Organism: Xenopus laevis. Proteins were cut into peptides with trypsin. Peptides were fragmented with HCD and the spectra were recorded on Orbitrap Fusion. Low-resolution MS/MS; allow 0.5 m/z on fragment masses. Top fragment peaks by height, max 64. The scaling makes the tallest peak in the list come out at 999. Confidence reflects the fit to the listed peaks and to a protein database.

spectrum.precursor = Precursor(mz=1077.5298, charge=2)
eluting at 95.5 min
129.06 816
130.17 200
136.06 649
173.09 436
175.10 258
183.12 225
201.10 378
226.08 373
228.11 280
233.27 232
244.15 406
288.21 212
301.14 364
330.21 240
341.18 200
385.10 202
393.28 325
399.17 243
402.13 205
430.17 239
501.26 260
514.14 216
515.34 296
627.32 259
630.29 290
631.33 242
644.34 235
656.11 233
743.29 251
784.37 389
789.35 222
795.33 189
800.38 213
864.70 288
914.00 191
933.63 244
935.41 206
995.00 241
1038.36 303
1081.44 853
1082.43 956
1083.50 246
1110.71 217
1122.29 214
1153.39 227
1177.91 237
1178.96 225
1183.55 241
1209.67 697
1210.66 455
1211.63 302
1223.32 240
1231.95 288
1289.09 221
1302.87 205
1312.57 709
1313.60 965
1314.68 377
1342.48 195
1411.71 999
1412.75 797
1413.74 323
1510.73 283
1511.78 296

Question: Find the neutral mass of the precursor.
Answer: It comes to 2153.045 Da, via (m/z − 1.00728) × 2.

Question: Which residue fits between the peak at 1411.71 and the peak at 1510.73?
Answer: Between the peaks lies a gap of 99.02, matching valine (V), for which the residue mass is 99.07.

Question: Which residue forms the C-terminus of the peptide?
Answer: Arginine, symbol R.

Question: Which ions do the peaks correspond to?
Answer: 136.06 -> Imm-Y, 175.10 -> y(1), 228.11 -> b(2), 393.28 -> y(3), 515.34 -> b(5), 627.32 -> b(6)-NH3, 644.34 -> b(6), 743.29 -> b(7), 784.37 -> y(6), 1081.44 -> y(9), 1209.67 -> y(11), 1210.66 -> y(11) M+1, 1312.57 -> y(12), 1411.71 -> y(13), 1412.75 -> y(13) M+1, 1510.73 -> y(14), 1511.78 -> y(14) M+1

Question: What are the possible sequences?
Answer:
1) INADTEVVCGAPSIYLDFAR - 99%